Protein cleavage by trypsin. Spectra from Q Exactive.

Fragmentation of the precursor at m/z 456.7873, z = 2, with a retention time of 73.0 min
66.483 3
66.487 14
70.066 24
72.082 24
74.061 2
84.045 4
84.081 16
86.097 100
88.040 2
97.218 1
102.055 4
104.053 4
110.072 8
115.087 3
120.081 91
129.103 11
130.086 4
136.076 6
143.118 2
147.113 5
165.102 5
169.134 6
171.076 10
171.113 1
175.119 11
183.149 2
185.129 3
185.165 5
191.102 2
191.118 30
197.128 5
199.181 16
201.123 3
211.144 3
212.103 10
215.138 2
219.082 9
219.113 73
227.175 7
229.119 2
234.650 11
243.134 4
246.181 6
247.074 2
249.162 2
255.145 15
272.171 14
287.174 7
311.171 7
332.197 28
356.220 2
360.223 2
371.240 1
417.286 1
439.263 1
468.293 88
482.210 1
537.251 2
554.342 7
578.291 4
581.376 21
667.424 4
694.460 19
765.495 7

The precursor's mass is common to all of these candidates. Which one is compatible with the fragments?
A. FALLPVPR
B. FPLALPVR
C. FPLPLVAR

A
Counting the matched b and y ions gives 10 for A, 3 for B and 3 for C.

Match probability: 99%
Peak annotations: P immonium = 70.066 | V immonium = 72.082 | L/I immonium = 86.097 | F immonium = 120.081 | int(PV-CO) = 169.134 | y1 = 175.119 | int(LP-CO) = 183.149 | int(AL) = 185.129 | a2 = 191.118 | int(PV) = 197.128 | int(LL-CO) = 199.181 | int(LP) = 211.144 | b2 = 219.113 | int(LL) = 227.175 | y4 2+ = 234.650 | y2-NH3 = 255.145 | y2 = 272.171 | b3 = 332.197 | y3 = 371.240 | y4 = 468.293 | y5 = 581.376 | y6 = 694.460 | y7 = 765.495